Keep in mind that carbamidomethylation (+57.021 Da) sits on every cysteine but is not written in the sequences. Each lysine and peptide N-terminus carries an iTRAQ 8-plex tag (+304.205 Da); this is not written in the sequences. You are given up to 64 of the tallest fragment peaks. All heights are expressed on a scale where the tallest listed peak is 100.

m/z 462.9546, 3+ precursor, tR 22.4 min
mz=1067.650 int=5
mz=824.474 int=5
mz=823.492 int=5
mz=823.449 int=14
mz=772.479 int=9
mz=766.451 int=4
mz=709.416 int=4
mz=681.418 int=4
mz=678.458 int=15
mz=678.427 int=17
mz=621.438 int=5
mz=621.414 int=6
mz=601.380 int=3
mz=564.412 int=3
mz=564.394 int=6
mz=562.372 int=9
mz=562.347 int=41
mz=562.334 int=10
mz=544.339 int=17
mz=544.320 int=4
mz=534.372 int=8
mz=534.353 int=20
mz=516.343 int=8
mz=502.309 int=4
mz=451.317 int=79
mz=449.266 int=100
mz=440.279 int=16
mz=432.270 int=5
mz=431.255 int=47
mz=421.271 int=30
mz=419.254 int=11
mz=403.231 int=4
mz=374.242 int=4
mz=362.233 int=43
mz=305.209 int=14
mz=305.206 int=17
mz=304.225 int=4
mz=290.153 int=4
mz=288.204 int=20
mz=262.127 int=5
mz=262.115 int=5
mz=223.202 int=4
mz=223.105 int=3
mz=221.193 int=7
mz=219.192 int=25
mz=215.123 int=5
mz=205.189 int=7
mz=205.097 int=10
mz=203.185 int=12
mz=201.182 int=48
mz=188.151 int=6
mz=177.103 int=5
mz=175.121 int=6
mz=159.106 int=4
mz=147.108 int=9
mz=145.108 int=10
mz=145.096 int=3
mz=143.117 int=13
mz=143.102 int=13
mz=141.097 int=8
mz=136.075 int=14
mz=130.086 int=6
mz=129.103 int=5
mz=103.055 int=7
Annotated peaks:
* 451.317 = y1
* 564.394 = y2
* 621.414 = y3
* 678.458 = y4
* 362.233 = b1
* 449.266 = b2
* 562.347 = b3
* 709.416 = b4
* 766.451 = b5
* 823.449 = b6
* 431.255 = b2-H2O
* 544.339 = b3-H2O
* 421.271 = a2
* 534.353 = a3
* 681.418 = a4
* 177.103 = int. FG-CO
* 205.097 = int. FG
* 262.115 = int. FGG
* 305.209 = tag ion
Candidate: GSIFGGLK (good)
Formula: C50[13C]14H107N15[15N]2O16
Precursor mass error: -5.2 ppm
Bonds covered: 7 of 7
Neutral mass: 1385.842 Da
Residues the ladder does not order: none

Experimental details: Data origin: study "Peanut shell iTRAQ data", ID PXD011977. Biological source: Arachis hypogaea. Experimental condition: run type: fraction series; material: shell; extract: high-pH reversed-phase peptide fraction; itraq channels: mixed treatment conditions. Cleaved with trypsin. Note that the instrument was TripleTOF 5600.